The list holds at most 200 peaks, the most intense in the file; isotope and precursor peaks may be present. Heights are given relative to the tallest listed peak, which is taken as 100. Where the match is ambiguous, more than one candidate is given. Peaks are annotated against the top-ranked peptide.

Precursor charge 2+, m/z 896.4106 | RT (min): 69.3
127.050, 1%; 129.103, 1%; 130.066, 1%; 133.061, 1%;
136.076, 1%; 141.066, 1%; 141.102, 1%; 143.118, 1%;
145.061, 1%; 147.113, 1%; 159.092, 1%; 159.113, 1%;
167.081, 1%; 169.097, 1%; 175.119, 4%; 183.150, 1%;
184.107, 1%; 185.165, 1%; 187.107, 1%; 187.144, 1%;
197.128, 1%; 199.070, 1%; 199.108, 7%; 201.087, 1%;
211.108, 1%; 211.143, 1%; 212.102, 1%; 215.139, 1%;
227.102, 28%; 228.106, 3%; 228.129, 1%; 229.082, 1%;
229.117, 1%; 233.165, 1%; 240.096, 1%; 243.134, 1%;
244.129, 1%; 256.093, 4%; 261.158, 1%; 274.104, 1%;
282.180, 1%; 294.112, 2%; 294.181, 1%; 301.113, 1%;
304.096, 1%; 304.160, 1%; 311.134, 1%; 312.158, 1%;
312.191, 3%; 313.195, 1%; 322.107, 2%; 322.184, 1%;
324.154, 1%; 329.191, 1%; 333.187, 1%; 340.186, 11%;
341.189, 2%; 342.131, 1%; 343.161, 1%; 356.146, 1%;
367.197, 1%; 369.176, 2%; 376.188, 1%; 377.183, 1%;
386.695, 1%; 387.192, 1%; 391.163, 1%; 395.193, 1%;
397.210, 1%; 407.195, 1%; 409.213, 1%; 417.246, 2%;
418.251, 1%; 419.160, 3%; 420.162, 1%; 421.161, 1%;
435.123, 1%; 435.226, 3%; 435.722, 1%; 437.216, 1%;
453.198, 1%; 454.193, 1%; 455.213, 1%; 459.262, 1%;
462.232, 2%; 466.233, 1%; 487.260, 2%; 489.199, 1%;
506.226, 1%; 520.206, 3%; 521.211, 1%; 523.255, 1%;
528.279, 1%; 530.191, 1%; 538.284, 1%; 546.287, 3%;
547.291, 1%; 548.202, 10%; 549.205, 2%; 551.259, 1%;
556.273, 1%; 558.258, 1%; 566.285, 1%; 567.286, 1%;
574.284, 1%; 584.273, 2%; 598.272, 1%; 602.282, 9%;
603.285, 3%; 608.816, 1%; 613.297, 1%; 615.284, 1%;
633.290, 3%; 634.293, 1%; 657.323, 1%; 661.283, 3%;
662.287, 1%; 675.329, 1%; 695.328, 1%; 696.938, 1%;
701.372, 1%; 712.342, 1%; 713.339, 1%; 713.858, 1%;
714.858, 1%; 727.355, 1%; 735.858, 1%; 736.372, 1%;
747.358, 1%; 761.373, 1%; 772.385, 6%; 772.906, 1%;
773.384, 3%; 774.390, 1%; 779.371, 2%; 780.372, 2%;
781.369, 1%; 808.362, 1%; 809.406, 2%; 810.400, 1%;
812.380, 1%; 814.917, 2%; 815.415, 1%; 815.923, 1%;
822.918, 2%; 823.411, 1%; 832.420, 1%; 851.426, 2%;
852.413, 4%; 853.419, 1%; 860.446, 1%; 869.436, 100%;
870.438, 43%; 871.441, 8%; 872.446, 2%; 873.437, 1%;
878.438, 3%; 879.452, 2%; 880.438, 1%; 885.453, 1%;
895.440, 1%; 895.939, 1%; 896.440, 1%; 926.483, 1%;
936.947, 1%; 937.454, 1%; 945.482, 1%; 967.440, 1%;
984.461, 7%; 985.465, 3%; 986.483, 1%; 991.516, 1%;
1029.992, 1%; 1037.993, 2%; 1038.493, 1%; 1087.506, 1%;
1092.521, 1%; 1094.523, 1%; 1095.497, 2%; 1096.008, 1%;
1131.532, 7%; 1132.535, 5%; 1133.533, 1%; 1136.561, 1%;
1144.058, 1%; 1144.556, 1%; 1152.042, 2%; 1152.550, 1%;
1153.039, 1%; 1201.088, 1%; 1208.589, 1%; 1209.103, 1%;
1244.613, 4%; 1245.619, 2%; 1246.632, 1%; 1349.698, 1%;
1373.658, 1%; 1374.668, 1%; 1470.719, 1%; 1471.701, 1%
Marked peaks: y1 175.12, int(LP-CO) 183.15, int(PE-CO) 199.11, int(LP) 211.14, int(EI-CO) 215.14, int(PE) 227.10, int(PE) iso1 228.11, int(IF-CO) 233.17, int(EI) 243.13, int(IF) 261.16, a3 294.11, b3-H2O 304.10, y2 304.16, b3 322.11, int(PPE) 324.15, int(LPE) 340.19, int(LPE) iso1 341.19, int(PEE) 356.15, int(IFD) 376.19, a4 391.16, int(GLPE) 397.21, y3 417.25, y3 iso1 418.25, b4 419.16, b4 iso1 420.16, y7++ 435.23, int(PPEE) 453.20, a5 520.21, a5 iso1 521.21, y4-H2O 528.28, b5-H2O 530.19, y4 546.29, y4 iso1 547.29, b5 548.20, b5 iso1 549.21, int(PPEEL) 566.29, int(PPEEL) iso1 567.29, int(PEELE) 598.27, int(PEIFD) 602.28, int(PEIFD) iso1 603.29, a6 633.29, a6 iso1 634.29, y5-H2O 657.32, b6 661.28, b6 iso1 662.29, y5 675.33, int(PPEELE) 695.33, y12++ 735.86, y6 772.39, y6 iso1 773.38, y6 iso2 774.39, b7 808.36, y7-H2O 851.43, y7-NH3 852.41, y7-NH3 iso1 853.42, y7 869.44, y7 iso1 870.44, y7 iso2 871.44, y7 iso3 872.45, y8-NH3 967.44, y8 984.46, y8 iso1 985.47, y9 1131.53, y9 iso1 1132.54, y9 iso2 1133.53, y10 1244.61, y10 iso1 1245.62, y10 iso2 1246.63, y11 1373.66, y11 iso1 1374.67, y12 1470.72
Matches:
  C[Trioxidation]GLPEIFDPPEELER, probability 0.85
Modifications: trioxidation on C1; Elemental formula: C77H118N18O29S; Calculated monoisotopic mass: 1790.8033 Da; Mass error: +1.9 ppm; Source protein: NAD-dependent protein deacylase sirtuin-6 (SIRT6, Q8N6T7); Species: Homo sapiens; Precursor neutral mass: 1790.807 Da

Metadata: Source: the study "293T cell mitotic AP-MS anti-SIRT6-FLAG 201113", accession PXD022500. The biological material was derived from Homo sapiens. Sample details: strain: HEK293T; material: cells; treatment: paclitaxel (mitotic arrest); time: mitosis; medium: DMEM with 10% fetal bovine serum; extract: anti-FLAG immunoprecipitation, in-gel digest. Digested with trypsin. Recorded with HCD fragmentation (instrument: Q Exactive HF).